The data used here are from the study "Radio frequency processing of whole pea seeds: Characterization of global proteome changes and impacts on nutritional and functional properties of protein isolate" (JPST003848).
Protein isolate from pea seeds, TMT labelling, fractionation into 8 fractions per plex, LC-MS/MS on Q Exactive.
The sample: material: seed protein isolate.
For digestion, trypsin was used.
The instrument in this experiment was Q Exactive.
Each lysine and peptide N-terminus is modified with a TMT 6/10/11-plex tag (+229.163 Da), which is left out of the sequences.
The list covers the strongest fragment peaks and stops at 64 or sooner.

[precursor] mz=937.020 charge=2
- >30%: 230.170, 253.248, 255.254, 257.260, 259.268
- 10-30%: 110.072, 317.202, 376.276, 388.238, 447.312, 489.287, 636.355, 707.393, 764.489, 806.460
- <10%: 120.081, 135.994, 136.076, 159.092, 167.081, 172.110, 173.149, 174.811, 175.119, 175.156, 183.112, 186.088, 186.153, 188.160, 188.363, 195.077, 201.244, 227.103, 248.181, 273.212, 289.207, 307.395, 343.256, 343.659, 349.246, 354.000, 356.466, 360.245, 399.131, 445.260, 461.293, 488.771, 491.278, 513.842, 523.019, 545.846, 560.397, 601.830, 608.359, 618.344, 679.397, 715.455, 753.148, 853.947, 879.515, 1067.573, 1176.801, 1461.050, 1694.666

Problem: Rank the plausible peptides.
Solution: SATFAVMGDGFIAK
Conf.: 0.99

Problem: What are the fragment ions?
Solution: 376.276 -> y1 | 447.312 -> y2 | 560.397 -> y3 | 764.489 -> y5 | 879.515 -> y6 | 1067.573 -> y8 | 317.202 -> b1 | 388.238 -> b2 | 489.287 -> b3 | 636.355 -> b4 | 707.393 -> b5 | 806.460 -> b6 | 618.344 -> b4-H2O | 289.207 -> a1 | 360.245 -> a2 | 461.293 -> a3 | 608.359 -> a4 | 679.397 -> a5 | 120.081 -> immonium F | 230.170 -> tag ion

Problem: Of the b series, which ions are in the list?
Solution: b1, b2, b3, b4, b5 and b6.

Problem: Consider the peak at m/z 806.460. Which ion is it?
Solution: m/z 806.460, ion b6, the first 6 residues (SATFAV), charge 1+.

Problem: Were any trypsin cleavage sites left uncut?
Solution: None were missed.